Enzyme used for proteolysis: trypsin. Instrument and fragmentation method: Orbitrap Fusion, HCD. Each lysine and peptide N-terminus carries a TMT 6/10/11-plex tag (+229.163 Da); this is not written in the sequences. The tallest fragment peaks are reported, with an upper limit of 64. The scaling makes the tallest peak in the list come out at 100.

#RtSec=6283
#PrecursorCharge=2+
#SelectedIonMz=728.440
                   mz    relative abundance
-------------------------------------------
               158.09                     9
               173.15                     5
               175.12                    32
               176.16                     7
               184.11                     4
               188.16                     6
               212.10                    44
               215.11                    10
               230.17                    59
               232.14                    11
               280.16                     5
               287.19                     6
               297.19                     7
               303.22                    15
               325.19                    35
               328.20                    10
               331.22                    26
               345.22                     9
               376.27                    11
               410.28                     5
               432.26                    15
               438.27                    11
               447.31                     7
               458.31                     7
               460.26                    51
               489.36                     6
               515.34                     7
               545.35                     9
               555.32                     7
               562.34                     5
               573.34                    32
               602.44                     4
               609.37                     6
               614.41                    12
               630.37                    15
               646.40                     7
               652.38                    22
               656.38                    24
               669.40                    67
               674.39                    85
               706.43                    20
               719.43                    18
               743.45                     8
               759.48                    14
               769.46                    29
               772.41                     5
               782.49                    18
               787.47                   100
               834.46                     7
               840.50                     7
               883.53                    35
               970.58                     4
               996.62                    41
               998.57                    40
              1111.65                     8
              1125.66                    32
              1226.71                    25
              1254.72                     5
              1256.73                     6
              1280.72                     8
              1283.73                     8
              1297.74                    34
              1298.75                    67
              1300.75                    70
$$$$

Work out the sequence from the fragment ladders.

In neutral form, the 2+ precursor at m/z 728.440 has a mass of 1454.865 Da.

Beginning at water plus a proton (19.018), read the y ions from the C-terminus:
y1 175.12: +156.10 = R
y2 232.14: +57.02 = G
y3 345.22: +113.08 = L/I
y4 458.31: +113.09 = L/I
y6 669.40: +211.09 = a gap that could be N + P
y7 782.49: +113.09 = L/I
y8 883.53: +101.04 = T
y9 996.62: +113.09 = L/I
y10 1125.66: +129.04 = E
From the final y ion to the full peptide (MH+): 330.21 = T with the terminal +229.16

b series, reading in from the N-terminus, initial value a proton (1.007):
b1 331.22: +330.21 = T with the terminal +229.16
b2 460.26: +129.04 = E
b3 573.34: +113.08 = L/I
b4 674.39: +101.05 = T
b5 787.47: +113.08 = L/I
b7 998.57: +211.10 = a gap that could be N + P
b8 1111.65: +113.08 = L/I
The whole peptide (MH+ - H2O) lies 326.21 above the last b ion, matching a gap (residues unknown)

From these steps alone: TELTL[gap 211.10]LLGR. Leu and Ile weigh the same, so both are written L.

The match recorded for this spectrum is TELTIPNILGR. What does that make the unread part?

211.10: PN, 211.096 by calculation
The whole peptide comes to 1454.866 Da, against 1454.865 measured.

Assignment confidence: confident
Labelled peaks: y1 at 175.12, y2 at 232.14, y3 at 345.22, y4 at 458.31, y6 at 669.40, y7 at 782.49, y8 at 883.53, y9 at 996.62, y10 at 1125.66, b1 at 331.22, b2 at 460.26, b3 at 573.34, b4 at 674.39, b5 at 787.47, b7 at 998.57, b8 at 1111.65, y1-NH3 at 158.09, y2-NH3 at 215.11, y3-NH3 at 328.20, y6-NH3 at 652.38, b4-H2O at 656.38, b5-H2O at 769.46, a1 at 303.22, a2 at 432.26, a3 at 545.35, a4 at 646.40, a5 at 759.48, a7 at 970.58, prec-H2O++ at 719.43, PN-CO internal at 184.11, PN internal at 212.10, IPN internal at 325.19, IPNI internal at 438.27, intact tag at 230.17